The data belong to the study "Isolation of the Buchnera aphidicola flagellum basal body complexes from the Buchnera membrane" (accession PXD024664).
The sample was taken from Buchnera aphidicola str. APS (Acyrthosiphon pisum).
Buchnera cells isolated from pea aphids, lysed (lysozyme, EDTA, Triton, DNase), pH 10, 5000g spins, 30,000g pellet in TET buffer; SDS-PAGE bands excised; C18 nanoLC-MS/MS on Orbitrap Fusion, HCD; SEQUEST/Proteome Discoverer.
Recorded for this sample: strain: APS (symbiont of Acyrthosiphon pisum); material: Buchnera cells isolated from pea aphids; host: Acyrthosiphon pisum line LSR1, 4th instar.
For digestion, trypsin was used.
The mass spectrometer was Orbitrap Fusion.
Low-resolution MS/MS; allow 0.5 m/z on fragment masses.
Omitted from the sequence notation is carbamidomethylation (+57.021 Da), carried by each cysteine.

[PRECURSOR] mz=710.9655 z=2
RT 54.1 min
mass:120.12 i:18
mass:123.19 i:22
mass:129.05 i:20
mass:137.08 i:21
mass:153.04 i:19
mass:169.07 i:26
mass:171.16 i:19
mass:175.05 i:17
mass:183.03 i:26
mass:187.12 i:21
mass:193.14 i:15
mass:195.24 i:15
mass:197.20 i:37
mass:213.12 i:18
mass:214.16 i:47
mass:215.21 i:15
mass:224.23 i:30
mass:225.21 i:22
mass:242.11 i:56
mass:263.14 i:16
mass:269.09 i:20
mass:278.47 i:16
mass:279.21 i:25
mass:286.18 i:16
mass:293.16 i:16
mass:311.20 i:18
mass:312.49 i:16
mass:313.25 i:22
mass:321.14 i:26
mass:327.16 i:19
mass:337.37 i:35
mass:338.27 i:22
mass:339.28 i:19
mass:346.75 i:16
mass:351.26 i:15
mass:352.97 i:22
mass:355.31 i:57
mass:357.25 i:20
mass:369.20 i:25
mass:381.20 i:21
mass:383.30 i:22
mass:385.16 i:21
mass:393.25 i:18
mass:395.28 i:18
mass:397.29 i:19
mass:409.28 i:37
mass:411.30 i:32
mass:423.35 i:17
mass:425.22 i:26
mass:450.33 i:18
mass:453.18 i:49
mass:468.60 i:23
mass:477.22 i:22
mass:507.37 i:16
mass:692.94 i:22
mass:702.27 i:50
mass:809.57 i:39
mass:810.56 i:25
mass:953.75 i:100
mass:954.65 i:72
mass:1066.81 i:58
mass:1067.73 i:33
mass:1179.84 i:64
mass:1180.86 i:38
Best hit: QLLIGSPLVLLVR
Assignment confidence: 99%
Mods: none
Calculated monoisotopic mass: 1419.9177 Da
Intensity explained: 45%
Bond coverage: 5 of 12
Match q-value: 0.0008
From protein: Flagellar biosynthesis protein FlhA (flhA, P57335)
Residues: 643-655
Measured neutral mass: 1419.916 Da
Stretches of unproven order: Q1-L2, G5-S6, P7-V12
Peak identities:
175.05: y1
809.57: y7
953.75: y9
1066.81: y10
1179.84: y11
242.11: b2
355.31: b3
224.23: b2-H2O
337.37: b3-H2O
450.33: b4-H2O
507.37: b5-H2O
214.16: a2
327.16: a3
468.60: b4 or y9-H2O++
702.27: precursor-H2O++
810.56: y7 isotope
954.65: y9 isotope
1067.73: y10 isotope
1180.86: y11 isotope